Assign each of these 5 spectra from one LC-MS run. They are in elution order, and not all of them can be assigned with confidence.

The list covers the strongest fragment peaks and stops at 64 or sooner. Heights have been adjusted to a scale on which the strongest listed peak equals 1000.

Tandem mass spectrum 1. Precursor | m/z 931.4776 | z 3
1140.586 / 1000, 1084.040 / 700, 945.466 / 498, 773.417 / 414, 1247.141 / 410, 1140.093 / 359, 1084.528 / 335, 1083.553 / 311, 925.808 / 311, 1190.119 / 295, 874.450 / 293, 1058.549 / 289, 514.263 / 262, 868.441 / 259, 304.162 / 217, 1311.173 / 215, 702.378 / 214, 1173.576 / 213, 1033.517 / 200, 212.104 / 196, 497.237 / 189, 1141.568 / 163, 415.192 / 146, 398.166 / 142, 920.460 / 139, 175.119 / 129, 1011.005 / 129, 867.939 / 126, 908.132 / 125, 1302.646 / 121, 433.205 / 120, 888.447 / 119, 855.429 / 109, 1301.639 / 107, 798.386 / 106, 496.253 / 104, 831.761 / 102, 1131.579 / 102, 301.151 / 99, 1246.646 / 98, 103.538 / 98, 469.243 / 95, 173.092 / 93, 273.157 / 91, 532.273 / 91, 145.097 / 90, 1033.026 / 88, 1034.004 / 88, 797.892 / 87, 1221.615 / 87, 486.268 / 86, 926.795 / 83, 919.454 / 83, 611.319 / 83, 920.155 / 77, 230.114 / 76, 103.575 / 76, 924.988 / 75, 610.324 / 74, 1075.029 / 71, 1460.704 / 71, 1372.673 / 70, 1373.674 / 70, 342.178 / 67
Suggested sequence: ATGANVITNIKDLSAQDLGDAGLVEER, carrying a sodium ion in place of a proton (+21.982 Da) at an undetermined site
Confidence: very likely
Source protein: Thermosome subunit (HNP90_000344, A0A7J9PFB7)
Identified fragments:
1140.586 / 1000 <?>, 1084.040 / 700 <?>, 945.466 / 498 <y9>, 773.417 / 414 <y7>, 1247.141 / 410 <?>, 1140.093 / 359 <?>, 1084.528 / 335 <?>, 1083.553 / 311 <?>, 925.808 / 311 <precursor-NH3+++>, 1190.119 / 295 <?>, 874.450 / 293 <?>, 1058.549 / 289 <y10>, 514.263 / 262 <b6>, 868.441 / 259 <b17++ isotope>, 304.162 / 217 <y2>, 1311.173 / 215 <?>, 702.378 / 214 <y6>, 1173.576 / 213 <y11>, 1033.517 / 200 <?>, 212.104 / 196 <b3-H2O>, 497.237 / 189 <b6-NH3>, 1141.568 / 163 <?>, 415.192 / 146 <b5>, 398.166 / 142 <b5-NH3>, 920.460 / 139 <?>, 175.119 / 129 <y1>, 1011.005 / 129 <?>, 867.939 / 126 <b17++>, 908.132 / 125 <?>, 1302.646 / 121 <y12 isotope>, 433.205 / 120 <y3>, 888.447 / 119 <y8>, 855.429 / 109 <?>, 1301.639 / 107 <y12>, 798.386 / 106 <?>, 496.253 / 104 <b6-H2O>, 831.761 / 102 <?>, 1131.579 / 102 <?>, 301.151 / 99 <b4>, 1246.646 / 98 <y23++>, 103.538 / 98 <?>, 469.243 / 95 <?>, 173.092 / 93 <b2>, 273.157 / 91 <a4>, 532.273 / 91 <y4>, 145.097 / 90 <a2>, 1033.026 / 88 <?>, 1034.004 / 88 <?>, 797.892 / 87 <?>, 1221.615 / 87 <?>, 486.268 / 86 <a6>, 926.795 / 83 <?>, 919.454 / 83 <y17++>, 611.319 / 83 <?>, 920.155 / 77 <?>, 230.114 / 76 <b3>, 103.575 / 76 <?>, 924.988 / 75 <?>, 610.324 / 74 <b7-NH3>, 1075.029 / 71 <y20-NH3++>, 1460.704 / 71 <?>, 1372.673 / 70 <y13>, 1373.674 / 70 <y13 isotope>, 342.178 / 67 <int GANV>

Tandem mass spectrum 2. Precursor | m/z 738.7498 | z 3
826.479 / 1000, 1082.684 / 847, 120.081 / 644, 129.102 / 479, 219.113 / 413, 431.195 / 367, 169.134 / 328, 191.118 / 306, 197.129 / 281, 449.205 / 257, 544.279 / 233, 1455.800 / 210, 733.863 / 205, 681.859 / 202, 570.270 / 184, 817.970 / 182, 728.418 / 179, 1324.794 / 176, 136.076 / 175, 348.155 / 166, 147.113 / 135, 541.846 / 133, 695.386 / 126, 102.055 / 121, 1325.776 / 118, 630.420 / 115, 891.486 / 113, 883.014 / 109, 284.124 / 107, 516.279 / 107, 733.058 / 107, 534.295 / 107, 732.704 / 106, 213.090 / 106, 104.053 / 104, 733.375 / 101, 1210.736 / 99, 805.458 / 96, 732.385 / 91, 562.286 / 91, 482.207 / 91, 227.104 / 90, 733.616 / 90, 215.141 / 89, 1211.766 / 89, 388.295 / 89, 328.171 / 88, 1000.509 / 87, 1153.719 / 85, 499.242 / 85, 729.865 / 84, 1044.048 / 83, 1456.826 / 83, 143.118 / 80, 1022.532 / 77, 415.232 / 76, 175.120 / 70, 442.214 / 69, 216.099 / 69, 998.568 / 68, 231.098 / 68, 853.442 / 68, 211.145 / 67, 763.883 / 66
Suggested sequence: FAETIPVMNGAPELILELKK at M+1
Confidence: near certain
Modifications: none
Theoretical neutral mass: 2212.2177 Da
Source protein: phosphoserine phosphatase (serB, Q6LZT2)
Order not fixed by the main ion series: F1-A2, P6-V7, P12-I15, L16-E17, L18-K19
Identified fragments:
826.479 / 1000 <y15++>, 1082.684 / 847 <y9>, 120.081 / 644 <immonium F>, 129.102 / 479 <y1-H2O>, 219.113 / 413 <b2>, 431.195 / 367 <b4-H2O>, 169.134 / 328 <int PV-CO>, 191.118 / 306 <a2>, 197.129 / 281 <int PV>, 449.205 / 257 <b4>, 544.279 / 233 <b5-H2O>, 1455.800 / 210 <?>, 733.863 / 205 <?>, 681.859 / 202 <?>, 570.270 / 184 <int PVMNGA>, 817.970 / 182 <y15-NH3++>, 728.418 / 179 <y13++>, 1324.794 / 176 <y12>, 136.076 / 175 <?>, 348.155 / 166 <b3>, 147.113 / 135 <y1>, 541.846 / 133 <y9++>, 695.386 / 126 <?>, 102.055 / 121 <immonium E>, 1325.776 / 118 <?>, 630.420 / 115 <y5>, 891.486 / 113 <?>, 883.014 / 109 <y16++>, 284.124 / 107 <?>, 516.279 / 107 <?>, 733.058 / 107 <?>, 534.295 / 107 <a5>, 732.704 / 106 <?>, 213.090 / 106 <?>, 104.053 / 104 <immonium M>, 733.375 / 101 <?>, 1210.736 / 99 <y11>, 805.458 / 96 <?>, 732.385 / 91 <?>, 562.286 / 91 <b5>, 482.207 / 91 <?>, 227.104 / 90 <int PE>, 733.616 / 90 <?>, 215.141 / 89 <int TI>, 1211.766 / 89 <?>, 388.295 / 89 <y3>, 328.171 / 88 <int PVM>, 1000.509 / 87 <?>, 1153.719 / 85 <y10>, 499.242 / 85 <?>, 729.865 / 84 <?>, 1044.048 / 83 <?>, 1456.826 / 83 <?>, 143.118 / 80 <?>, 1022.532 / 77 <?>, 415.232 / 76 <?>, 175.120 / 70 <?>, 442.214 / 69 <int PVMN>, 216.099 / 69 <?>, 998.568 / 68 <?>, 231.098 / 68 <int ET>, 853.442 / 68 <?>, 211.145 / 67 <int IP>, 763.883 / 66 <?>

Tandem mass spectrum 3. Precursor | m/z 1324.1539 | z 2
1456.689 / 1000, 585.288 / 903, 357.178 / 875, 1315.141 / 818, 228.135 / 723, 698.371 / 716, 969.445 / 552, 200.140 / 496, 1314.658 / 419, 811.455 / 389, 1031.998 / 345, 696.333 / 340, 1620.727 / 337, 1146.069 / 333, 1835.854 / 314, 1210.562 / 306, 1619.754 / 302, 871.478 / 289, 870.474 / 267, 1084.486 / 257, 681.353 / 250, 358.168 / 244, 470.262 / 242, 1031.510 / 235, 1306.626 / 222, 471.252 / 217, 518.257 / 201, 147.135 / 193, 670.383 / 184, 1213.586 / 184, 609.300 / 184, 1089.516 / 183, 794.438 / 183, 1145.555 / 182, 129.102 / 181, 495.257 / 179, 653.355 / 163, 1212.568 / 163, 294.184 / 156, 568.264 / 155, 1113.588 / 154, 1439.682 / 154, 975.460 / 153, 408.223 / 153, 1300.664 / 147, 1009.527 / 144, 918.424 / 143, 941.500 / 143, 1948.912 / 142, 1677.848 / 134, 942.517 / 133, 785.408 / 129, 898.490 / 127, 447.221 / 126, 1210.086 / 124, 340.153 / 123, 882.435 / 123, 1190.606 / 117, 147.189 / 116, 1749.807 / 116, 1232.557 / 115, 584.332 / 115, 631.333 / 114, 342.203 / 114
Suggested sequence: NIEIDLLSEYPFKDSWSNSNFK at M+1
Confidence: near certain
Modifications: none
Theoretical neutral mass: 2645.2649 Da
Source protein: Uncharacterized protein (MMP1021, Q6LYH0)
Order not fixed by the main ion series: N1-I2, P11-F12, S15-W16, F21-K22
Identified fragments:
1456.689 / 1000 <y12>, 585.288 / 903 <b5>, 357.178 / 875 <b3>, 1315.141 / 818 <precursor-NH3++>, 228.135 / 723 <b2>, 698.371 / 716 <b6>, 969.445 / 552 <y8>, 200.140 / 496 <a2>, 1314.658 / 419 <precursor-H2O++>, 811.455 / 389 <b7>, 1031.998 / 345 <?>, 696.333 / 340 <y6>, 1620.727 / 337 <?>, 1146.069 / 333 <?>, 1835.854 / 314 <y15>, 1210.562 / 306 <?>, 1619.754 / 302 <y13>, 871.478 / 289 <?>, 870.474 / 267 <?>, 1084.486 / 257 <y9>, 681.353 / 250 <b6-NH3>, 358.168 / 244 <?>, 470.262 / 242 <b4>, 1031.510 / 235 <y17++>, 1306.626 / 222 <?>, 471.252 / 217 <?>, 518.257 / 201 <?>, 147.135 / 193 <?>, 670.383 / 184 <a6>, 1213.586 / 184 <?>, 609.300 / 184 <y5>, 1089.516 / 183 <?>, 794.438 / 183 <b7-NH3>, 1145.555 / 182 <y19++>, 129.102 / 181 <y1-H2O>, 495.257 / 179 <y4>, 653.355 / 163 <?>, 1212.568 / 163 <y10>, 294.184 / 156 <y2>, 568.264 / 155 <b5-NH3>, 1113.588 / 154 <?>, 1439.682 / 154 <y12-NH3>, 975.460 / 153 <?>, 408.223 / 153 <y3>, 1300.664 / 147 <?>, 1009.527 / 144 <b9-H2O>, 918.424 / 143 <y15++>, 941.500 / 143 <?>, 1948.912 / 142 <y16>, 1677.848 / 134 <b14>, 942.517 / 133 <?>, 785.408 / 129 <?>, 898.490 / 127 <b8>, 447.221 / 126 <?>, 1210.086 / 124 <y20++>, 340.153 / 123 <b3-NH3>, 882.435 / 123 <?>, 1190.606 / 117 <b10>, 147.189 / 116 <?>, 1749.807 / 116 <?>, 1232.557 / 115 <?>, 584.332 / 115 <?>, 631.333 / 114 <?>, 342.203 / 114 <int IDL>

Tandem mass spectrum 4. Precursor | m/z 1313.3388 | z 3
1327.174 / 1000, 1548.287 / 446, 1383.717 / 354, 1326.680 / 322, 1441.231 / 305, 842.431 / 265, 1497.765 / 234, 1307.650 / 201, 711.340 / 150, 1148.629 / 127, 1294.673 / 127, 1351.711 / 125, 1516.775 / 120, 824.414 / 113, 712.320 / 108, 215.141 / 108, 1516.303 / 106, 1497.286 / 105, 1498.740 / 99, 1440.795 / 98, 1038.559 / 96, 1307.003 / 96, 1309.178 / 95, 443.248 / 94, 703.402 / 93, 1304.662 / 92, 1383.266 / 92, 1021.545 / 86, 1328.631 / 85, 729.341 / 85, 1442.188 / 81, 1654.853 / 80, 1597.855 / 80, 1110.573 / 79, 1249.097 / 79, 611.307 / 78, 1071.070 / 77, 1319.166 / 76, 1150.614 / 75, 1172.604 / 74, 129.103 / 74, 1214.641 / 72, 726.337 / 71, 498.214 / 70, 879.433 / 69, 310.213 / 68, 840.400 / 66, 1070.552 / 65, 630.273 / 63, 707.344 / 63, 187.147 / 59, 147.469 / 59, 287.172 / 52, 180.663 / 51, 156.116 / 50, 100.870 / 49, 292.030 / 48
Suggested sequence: ITIDGENVTLDLPEN[Deamidated]TAFMQNLQMVKM[Oxidation]GISNELIK at M+1
Confidence: toss-up
Other possibilities: ITIDGENVTLDLPENTAFMQN[Deamidated]LQMVKM[Oxidation]GISNELIK at M+1, long shot; ITIDGENVTLDLPENTAFMQNLQ[Deamidated]MVKM[Oxidation]GISNELIK at M+1, long shot; ITIDGENVTLDLPENTAFMQ[Deamidated]NLQMVKM[Oxidation]GISNELIK at M+1, long shot
Source protein: peptidylprolyl isomerase (slyD, Q6LZQ2)
Identified fragments for the first candidate:
1327.174 / 1000 <y23++>, 1548.287 / 446 <y27++>, 1383.717 / 354 <y24++>, 1326.680 / 322 <?>, 1441.231 / 305 <y25++>, 842.431 / 265 <b8>, 1497.765 / 234 <y26++>, 1307.650 / 201 <?>, 711.340 / 150 <?>, 1148.629 / 127 <y10>, 1294.673 / 127 <?>, 1351.711 / 125 <y24-CH4SO++>, 1516.775 / 120 <?>, 824.414 / 113 <b8-H2O>, 712.320 / 108 <?>, 215.141 / 108 <b2>, 1516.303 / 106 <?>, 1497.286 / 105 <?>, 1498.740 / 99 <?>, 1440.795 / 98 <?>, 1038.559 / 96 <b10-H2O>, 1307.003 / 96 <precursor-H2O+++>, 1309.178 / 95 <?>, 443.248 / 94 <b4>, 703.402 / 93 <y6>, 1304.662 / 92 <?>, 1383.266 / 92 <?>, 1021.545 / 86 <?>, 1328.631 / 85 <?>, 729.341 / 85 <?>, 1442.188 / 81 <?>, 1654.853 / 80 <y29++>, 1597.855 / 80 <y28++>, 1110.573 / 79 <?>, 1249.097 / 79 <?>, 611.307 / 78 <b6-H2O>, 1071.070 / 77 <?>, 1319.166 / 76 <?>, 1150.614 / 75 <?>, 1172.604 / 74 <?>, 129.103 / 74 <y1-H2O>, 1214.641 / 72 <?>, 726.337 / 71 <b7-NH3>, 498.214 / 70 <?>, 879.433 / 69 <?>, 310.213 / 68 <b3-H2O>, 840.400 / 66 <?>, 1070.552 / 65 <y18++>, 630.273 / 63 <?>, 707.344 / 63 <?>, 187.147 / 59 <y3++>, 147.469 / 59 <?>, 287.172 / 52 <?>, 180.663 / 51 <?>, 156.116 / 50 <?>, 100.870 / 49 <?>, 292.030 / 48 <?>

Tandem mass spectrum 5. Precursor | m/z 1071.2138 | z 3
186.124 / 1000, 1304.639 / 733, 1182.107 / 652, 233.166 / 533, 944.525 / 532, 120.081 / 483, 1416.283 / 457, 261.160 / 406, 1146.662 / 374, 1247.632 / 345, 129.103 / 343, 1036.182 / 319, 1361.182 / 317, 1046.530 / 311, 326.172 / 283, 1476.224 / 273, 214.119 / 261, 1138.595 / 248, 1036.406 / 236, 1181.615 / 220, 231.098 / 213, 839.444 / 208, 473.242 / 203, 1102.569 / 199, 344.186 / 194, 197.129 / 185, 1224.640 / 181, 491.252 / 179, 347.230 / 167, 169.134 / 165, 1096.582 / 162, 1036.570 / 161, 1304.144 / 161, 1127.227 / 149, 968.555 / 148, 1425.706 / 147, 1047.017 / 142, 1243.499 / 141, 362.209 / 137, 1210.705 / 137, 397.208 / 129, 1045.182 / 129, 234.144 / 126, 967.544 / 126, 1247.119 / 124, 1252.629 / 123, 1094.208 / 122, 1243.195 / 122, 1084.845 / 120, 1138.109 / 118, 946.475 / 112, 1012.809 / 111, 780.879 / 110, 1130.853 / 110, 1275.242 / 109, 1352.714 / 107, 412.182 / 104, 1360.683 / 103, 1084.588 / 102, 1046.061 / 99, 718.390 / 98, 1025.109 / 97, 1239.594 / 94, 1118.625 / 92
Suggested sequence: FLTELN[Deamidated]MSAITVSSIDHVEYELEEILSK
Confidence: likely
Other possibilities: FLTELNMSAITVSSIDHVEYELEEILSK at M+1, long shot
Source protein: Uncharacterized protein (MMP1498, Q6LX54)
Identified fragments for the first candidate:
186.124 / 1000 <?>, 1304.639 / 733 <y23++>, 1182.107 / 652 <?>, 233.166 / 533 <a2>, 944.525 / 532 <?>, 120.081 / 483 <immonium F>, 1416.283 / 457 <?>, 261.160 / 406 <b2>, 1146.662 / 374 <?>, 1247.632 / 345 <?>, 129.103 / 343 <y1-H2O>, 1036.182 / 319 <?>, 1361.182 / 317 <y24++>, 1046.530 / 311 <?>, 326.172 / 283 <?>, 1476.224 / 273 <y26++>, 214.119 / 261 <?>, 1138.595 / 248 <?>, 1036.406 / 236 <?>, 1181.615 / 220 <y21++>, 231.098 / 213 <?>, 839.444 / 208 <?>, 473.242 / 203 <b4-H2O>, 1102.569 / 199 <y19++>, 344.186 / 194 <?>, 197.129 / 185 <?>, 1224.640 / 181 <?>, 491.252 / 179 <b4>, 347.230 / 167 <y3>, 169.134 / 165 <?>, 1096.582 / 162 <?>, 1036.570 / 161 <?>, 1304.144 / 161 <?>, 1127.227 / 149 <?>, 968.555 / 148 <?>, 1425.706 / 147 <y25++>, 1047.017 / 142 <?>, 1243.499 / 141 <?>, 362.209 / 137 <b3>, 1210.705 / 137 <?>, 397.208 / 129 <?>, 1045.182 / 129 <?>, 234.144 / 126 <y2>, 967.544 / 126 <?>, 1247.119 / 124 <y22++>, 1252.629 / 123 <y10>, 1094.208 / 122 <?>, 1243.195 / 122 <?>, 1084.845 / 120 <?>, 1138.109 / 118 <?>, 946.475 / 112 <?>, 1012.809 / 111 <?>, 780.879 / 110 <?>, 1130.853 / 110 <?>, 1275.242 / 109 <?>, 1352.714 / 107 <?>, 412.182 / 104 <?>, 1360.683 / 103 <?>, 1084.588 / 102 <?>, 1046.061 / 99 <?>, 718.390 / 98 <y6>, 1025.109 / 97 <?>, 1239.594 / 94 <?>, 1118.625 / 92 <?>

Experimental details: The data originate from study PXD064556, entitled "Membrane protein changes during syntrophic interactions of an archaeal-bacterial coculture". Species listed for the study: Nitratidesulfovibrio vulgaris str. Hildenborough and Methanococcus maripaludis S2. Experimental condition: treatment: monoculture; material: whole cells; medium: CCMA medium, anaerobic, 37 °C; time: stationary phase. Cleavage enzyme: trypsin. Acquisition: HCD on Orbitrap Exploris 480.